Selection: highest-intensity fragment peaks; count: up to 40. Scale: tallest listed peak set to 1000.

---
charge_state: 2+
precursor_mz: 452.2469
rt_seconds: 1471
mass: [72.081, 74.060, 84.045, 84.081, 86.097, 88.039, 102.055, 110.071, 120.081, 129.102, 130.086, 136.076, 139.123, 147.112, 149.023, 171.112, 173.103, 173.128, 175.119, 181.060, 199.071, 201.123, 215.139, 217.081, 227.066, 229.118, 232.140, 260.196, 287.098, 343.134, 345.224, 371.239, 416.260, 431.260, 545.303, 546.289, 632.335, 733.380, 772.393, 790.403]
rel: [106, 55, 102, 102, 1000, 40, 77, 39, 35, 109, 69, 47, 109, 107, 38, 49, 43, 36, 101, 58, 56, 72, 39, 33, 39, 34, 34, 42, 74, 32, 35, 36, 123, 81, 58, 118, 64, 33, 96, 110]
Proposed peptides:
1) IGTSEAIGR - high
Mass error: -3.2 ppm | Explained intensity: 57% | Bonds covered: 8 of 8 | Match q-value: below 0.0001 | Residues the ladder does not order: none
Annotation:
86.097  immonium L/I
416.260  y4+
790.403  y8+
84.045  immonium E-H2O
175.119  y1+
772.393  y8-H2O+
102.055  immonium E
632.335  y6+
545.303  y5+
199.071  int. SE-H2O
74.060  immonium T
171.112  b2+
345.224  y3+
232.140  y2+
217.081  int. SE
733.380  y7+

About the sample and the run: Material from Schistosoma mansoni was analysed. The sample: material: male head; time: adult, 45 days after mouse infection; sex: male. Peptides were produced with trypsin as the protease.